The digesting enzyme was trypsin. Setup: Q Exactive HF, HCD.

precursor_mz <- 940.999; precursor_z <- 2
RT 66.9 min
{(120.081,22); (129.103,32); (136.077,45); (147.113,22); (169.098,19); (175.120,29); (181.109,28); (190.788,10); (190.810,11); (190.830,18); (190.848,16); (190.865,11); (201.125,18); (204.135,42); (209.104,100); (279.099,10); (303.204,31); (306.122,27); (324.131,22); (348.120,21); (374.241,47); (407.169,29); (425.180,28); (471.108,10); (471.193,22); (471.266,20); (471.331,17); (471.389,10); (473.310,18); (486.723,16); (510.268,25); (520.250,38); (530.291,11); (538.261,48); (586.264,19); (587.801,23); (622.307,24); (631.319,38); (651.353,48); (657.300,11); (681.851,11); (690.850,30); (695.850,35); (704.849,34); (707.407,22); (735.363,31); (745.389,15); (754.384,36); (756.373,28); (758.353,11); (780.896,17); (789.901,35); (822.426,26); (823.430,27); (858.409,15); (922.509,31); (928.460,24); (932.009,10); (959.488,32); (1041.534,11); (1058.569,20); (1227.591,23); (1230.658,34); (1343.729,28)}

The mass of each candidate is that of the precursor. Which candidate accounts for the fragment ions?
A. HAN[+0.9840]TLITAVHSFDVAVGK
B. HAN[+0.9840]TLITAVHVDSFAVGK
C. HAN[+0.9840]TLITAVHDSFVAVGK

HAN[+0.9840]TLITAVHDSFVAVGK (C). b and y ions matched in the spectrum: 21 for A, 19 for B and 24 for C.

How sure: confident
Peak identities: 120.08 is F immonium, 129.10 is y1-H2O, 147.11 is y1, 181.11 is a2, 204.14 is y2, 209.10 is b2, 303.20 is y3, 306.12 is b3-H2O, 324.13 is b3, 374.24 is y4, 407.17 is b4-H2O, 425.18 is b4, 473.31 is y5, 510.27 is a5, 520.25 is b5-H2O, 530.29 is b10²⁺, 538.26 is b5, 587.80 is b11²⁺, 622.31 is b12-H2O²⁺, 631.32 is b12²⁺, 651.35 is b6, 695.85 is b13-H2O²⁺, 704.85 is b13²⁺, 707.41 is y7, 735.36 is b7-NH3, 745.39 is b14-H2O²⁺, 754.38 is b14²⁺, 780.90 is b15-H2O²⁺, 789.90 is b15²⁺, 822.43 is y8, 823.43 is b8, 922.51 is b9, 932.01 is prec-H2O²⁺, 959.49 is y9, 1041.53 is b10-H2O, 1058.57 is y10, 1230.66 is y12, 1343.73 is y13